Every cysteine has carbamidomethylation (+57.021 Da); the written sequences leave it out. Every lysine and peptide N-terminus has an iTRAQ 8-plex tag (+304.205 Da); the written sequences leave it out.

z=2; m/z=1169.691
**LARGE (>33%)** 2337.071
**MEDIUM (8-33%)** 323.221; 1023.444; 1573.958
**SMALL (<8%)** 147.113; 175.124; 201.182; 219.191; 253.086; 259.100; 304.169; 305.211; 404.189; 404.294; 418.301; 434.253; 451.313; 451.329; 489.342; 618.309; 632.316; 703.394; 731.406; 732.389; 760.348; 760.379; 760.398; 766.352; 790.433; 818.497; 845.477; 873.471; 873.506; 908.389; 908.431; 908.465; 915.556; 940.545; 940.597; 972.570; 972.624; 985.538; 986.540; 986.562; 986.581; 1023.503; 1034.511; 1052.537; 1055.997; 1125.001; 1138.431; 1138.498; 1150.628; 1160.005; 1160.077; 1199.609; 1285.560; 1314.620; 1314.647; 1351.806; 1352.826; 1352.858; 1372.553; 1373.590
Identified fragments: 451.31: y1 +K, 818.50: y6, 915.56: y7 +P, 972.57: y8 +G, 1352.83: y12, 434.25: b1 +E, 760.38: b3 +YY, 873.47: b4 +I, 986.54: b5 +L, 732.39: a3, 305.21: tag ion
ID: EYYILPAIVGPPGGGVK
Certainty: 0.90
Elemental formula: C97[13C]14H176N24[15N]2O28 | Calculated mass: 2337.3558 Da | Intensity explained: 12% | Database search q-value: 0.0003 | Observed mass: 2337.367 Da | Order not fixed by the main ion series: P6-V9, P12-V16

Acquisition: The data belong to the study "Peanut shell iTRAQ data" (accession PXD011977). The biological source of the sample is Arachis hypogaea. Sample conditions: run type: fraction series; material: shell; extract: high-pH reversed-phase peptide fraction; itraq channels: mixed treatment conditions. Enzyme: trypsin. MS used: TripleTOF 5600.